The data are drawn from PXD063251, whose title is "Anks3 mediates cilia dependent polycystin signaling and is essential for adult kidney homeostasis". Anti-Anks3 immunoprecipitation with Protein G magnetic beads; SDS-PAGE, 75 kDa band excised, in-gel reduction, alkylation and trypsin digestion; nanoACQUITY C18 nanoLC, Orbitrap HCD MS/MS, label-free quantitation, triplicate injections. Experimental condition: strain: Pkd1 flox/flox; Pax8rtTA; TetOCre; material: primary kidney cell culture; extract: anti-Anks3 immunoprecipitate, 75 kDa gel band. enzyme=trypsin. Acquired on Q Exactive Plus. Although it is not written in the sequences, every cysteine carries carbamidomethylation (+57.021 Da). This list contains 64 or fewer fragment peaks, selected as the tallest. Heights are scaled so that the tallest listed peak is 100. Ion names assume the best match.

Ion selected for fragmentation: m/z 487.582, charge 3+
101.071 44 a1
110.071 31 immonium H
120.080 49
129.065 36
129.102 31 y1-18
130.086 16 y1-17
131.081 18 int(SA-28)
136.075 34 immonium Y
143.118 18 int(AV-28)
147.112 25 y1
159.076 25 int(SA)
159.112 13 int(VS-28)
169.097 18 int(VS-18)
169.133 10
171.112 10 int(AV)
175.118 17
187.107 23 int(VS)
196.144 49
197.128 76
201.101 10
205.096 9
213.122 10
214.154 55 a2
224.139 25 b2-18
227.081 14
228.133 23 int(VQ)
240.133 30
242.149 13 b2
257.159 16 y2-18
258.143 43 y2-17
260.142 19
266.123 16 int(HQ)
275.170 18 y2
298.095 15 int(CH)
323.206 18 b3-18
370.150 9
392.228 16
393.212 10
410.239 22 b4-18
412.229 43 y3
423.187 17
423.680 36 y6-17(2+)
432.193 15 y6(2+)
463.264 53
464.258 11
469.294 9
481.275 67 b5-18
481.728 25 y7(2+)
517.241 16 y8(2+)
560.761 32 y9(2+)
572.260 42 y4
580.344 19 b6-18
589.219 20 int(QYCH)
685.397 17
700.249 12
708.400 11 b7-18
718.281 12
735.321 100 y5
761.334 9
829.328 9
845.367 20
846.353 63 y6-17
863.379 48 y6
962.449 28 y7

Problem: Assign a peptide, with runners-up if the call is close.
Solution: QIVSAVQYCHQK (very high)

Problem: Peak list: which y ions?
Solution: y1, y2, y3, y4, y5, y6, y7, y8 and y9.

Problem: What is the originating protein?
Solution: Serine/threonine-protein kinase MARK1 (Mark1, Q8VHJ5), residues 165 to 176; it is shared, with other genes numbering 2.